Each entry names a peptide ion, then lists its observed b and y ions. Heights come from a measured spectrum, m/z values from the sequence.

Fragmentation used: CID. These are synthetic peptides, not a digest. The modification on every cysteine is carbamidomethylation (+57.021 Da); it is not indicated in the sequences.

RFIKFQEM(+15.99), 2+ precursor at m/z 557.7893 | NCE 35
166.053 240 y1
295.096 333 y2
304.177 133 b2
346.716 27 b5 2+
349.663 40 y5 2+
406.205 226 y6 2+
410.745 120 b6 2+
417.261 906 b3
423.154 146 y3
475.266 519 b7 2+
479.739 146 y7 2+
545.356 999 b4
570.223 173 y4
692.424 586 b5
698.318 266 y5
811.402 67 y6
820.483 866 b6
949.525 533 b7
958.470 80 y7

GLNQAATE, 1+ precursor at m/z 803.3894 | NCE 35
285.156 53 b3
413.214 147 b4
484.251 421 b5
519.241 116 y5
555.289 957 b6
633.284 116 y6
656.336 999 b7

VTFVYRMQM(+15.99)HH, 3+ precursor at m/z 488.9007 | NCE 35
156.077 89 y1
201.123 133 b2
348.192 22 b3
383.716 22 b6 2+
428.189 33 y6 2+
440.171 33 y3
447.260 44 b4
449.236 22 b7 2+
509.721 222 y7 2+
513.266 22 b8 2+
559.255 244 y8 2+
568.230 11 y4
610.324 22 b5
632.789 999 y9 2+
655.313 100 b10 2+
683.313 333 y10 2+

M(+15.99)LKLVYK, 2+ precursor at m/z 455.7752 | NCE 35
147.113 318 y1
261.127 182 b2
310.176 636 y2
325.715 91 y5 2+
382.722 91 b6 2+
389.222 91 b3
409.245 227 y3
502.306 136 b4
522.329 726 y4
601.374 772 b5
650.424 772 y5
763.508 227 y6
764.438 999 b6